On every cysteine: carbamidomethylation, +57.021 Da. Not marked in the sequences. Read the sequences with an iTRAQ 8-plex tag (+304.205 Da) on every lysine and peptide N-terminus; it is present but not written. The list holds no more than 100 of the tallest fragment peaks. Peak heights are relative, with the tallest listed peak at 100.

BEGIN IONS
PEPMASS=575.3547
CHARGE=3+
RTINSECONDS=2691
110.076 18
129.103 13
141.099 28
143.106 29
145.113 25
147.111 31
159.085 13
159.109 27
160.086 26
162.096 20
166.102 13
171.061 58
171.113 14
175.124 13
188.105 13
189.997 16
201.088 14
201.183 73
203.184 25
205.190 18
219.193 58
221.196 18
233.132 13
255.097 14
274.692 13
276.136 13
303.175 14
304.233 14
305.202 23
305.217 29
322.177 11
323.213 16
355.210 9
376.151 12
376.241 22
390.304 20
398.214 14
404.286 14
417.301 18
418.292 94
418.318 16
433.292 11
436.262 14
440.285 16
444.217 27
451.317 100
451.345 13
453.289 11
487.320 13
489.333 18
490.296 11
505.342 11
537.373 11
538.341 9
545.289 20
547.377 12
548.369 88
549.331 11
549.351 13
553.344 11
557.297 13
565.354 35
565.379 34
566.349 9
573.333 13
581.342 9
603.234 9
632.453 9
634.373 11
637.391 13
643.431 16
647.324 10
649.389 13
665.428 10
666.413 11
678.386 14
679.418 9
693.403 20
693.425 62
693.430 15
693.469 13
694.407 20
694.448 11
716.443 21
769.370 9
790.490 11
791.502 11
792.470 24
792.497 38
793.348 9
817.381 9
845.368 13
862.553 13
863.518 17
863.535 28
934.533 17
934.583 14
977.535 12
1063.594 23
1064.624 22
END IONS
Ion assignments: y1 +K at 451.32; y2 +P at 548.37; y2(2+) at 274.69; y4 +EL at 790.49; y9(3+) at 436.26; b1 +L at 418.29; b2 +F at 565.35; b3 +Q at 693.43; b4 +V at 792.50; b5 +A at 863.54; b6 +A at 934.58; b7 +E at 1063.59; a1 at 390.30; a2 at 537.37; a3 at 665.43
Top candidate: LFQVAAELPK
Assignment confidence: very strong, 99%
Other possibilities: none
Modifications: only the fixed ones
Elemental formula: C67[13C]14H134N18[15N]2O20
Share of listed intensity explained: 28%
Cleavages seen: 9 of 9
From protein: Serine protease FAM111A (Fam111a, Q9D2L9)
Residues: 258-267
Species: Mus musculus
Observed mass: 1723.042 Da
Stretches of unproven order: none

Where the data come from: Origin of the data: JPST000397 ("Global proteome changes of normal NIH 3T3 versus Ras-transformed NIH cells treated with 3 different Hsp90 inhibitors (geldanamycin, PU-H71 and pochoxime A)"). Organism(s): Mus musculus. An isogenic pair of normal and Ras-transformed NIH-3T3 mouse fibroblasts was used to test how three chemically different Hsp90 inhibitors (geldanamycin, PU-H71, pochoxime A) change the proteome, and whether transformed cells are more sensitive. Cells were treated at IC25 doses or with DMSO for 24 h, and the eight conditions were multiplexed with iTRAQ 8-plex in three biological experiments, each fractionated before LC-MS/MS. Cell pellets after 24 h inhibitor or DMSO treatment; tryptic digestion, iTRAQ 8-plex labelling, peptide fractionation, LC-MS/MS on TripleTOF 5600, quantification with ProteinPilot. The sample: material: cultured fibroblast cells; time: 24 h treatment; medium: DMEM with 10% fetal bovine serum; mixed in run: normal NIH-3T3 and Ras-transformed NIH-3T3 cells treated with vehicle (DMSO), geldanamycin, PU-H71 or pochoxime A. The proteins had been digested by trypsin. Instrument used: TripleTOF 5600.